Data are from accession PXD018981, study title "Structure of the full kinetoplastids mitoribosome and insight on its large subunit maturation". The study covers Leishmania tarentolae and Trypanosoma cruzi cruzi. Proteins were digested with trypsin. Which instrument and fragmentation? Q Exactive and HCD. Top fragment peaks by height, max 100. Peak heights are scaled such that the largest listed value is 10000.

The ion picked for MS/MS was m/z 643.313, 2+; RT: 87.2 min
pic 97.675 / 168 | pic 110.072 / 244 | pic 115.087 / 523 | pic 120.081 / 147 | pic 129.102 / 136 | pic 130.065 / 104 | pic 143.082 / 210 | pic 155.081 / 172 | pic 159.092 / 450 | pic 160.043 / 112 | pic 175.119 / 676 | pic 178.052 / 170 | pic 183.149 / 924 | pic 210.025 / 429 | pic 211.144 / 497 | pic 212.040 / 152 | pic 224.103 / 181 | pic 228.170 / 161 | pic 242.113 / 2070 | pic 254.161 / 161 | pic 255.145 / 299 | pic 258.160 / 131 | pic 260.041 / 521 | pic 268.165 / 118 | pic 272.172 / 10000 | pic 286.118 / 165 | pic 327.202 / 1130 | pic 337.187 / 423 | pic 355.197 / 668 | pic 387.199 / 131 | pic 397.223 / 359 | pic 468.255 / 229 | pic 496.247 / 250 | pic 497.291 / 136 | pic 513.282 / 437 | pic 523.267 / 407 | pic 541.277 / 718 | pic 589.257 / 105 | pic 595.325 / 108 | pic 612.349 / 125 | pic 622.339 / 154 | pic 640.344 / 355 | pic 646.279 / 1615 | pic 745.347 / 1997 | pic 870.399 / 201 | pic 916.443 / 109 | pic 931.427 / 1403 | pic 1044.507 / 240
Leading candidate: SGPLWVGSDDPR
Conf.: 0.99
Competing matches: none in contention
Modified residues: none; Theoretical neutral mass: 1284.6099 Da; Share of listed intensity explained: 85%; Order not fixed by the main ion series: S1-P3, S8-D9
Marked peaks: 175.119 (y1); 272.172 (y2); 387.199 (y3); 589.257 (y5); 646.279 (y6); 745.347 (y7); 931.427 (y8); 1044.507 (y9); 242.113 (b3); 355.197 (b4); 541.277 (b5); 640.344 (b6); 254.161 (y2-H2O); 255.145 (y2-NH3); 224.103 (b3-H2O); 337.187 (b4-H2O); 523.267 (b5-H2O); 622.339 (b6-H2O); 327.202 (a4); 513.282 (a5); 612.349 (a6); 155.081 (internal-GP); 183.149 (internal-PL-CO); 211.144 (internal-PL); 268.165 (internal-GPL); 397.223 (internal-PLW); 159.092 (immonium W)